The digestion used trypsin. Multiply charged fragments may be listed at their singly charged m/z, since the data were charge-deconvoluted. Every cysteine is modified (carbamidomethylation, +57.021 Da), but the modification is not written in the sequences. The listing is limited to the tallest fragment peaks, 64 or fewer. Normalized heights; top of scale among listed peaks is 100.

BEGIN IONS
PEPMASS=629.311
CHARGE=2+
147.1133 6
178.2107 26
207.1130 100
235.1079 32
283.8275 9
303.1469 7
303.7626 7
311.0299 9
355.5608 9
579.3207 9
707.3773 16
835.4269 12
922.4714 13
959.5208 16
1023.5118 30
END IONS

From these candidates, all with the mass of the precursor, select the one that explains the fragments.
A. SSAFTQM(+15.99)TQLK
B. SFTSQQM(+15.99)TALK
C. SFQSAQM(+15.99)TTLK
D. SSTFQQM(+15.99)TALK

Pick B, SFTSQQM(+15.99)TALK.

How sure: confident, 99%
Peak labels:
| m/z | ion |
|---|---|
| 207.1130 | a2 |
| 235.1079 | b2 |
| 1023.5118 | y9 |
| 959.5208 | y9-CH4SO |
| 707.3773 | y6 |
| 922.4714 | y8 |
| 835.4269 | y7 |
| 579.3207 | y5 |
| 147.1133 | y1 |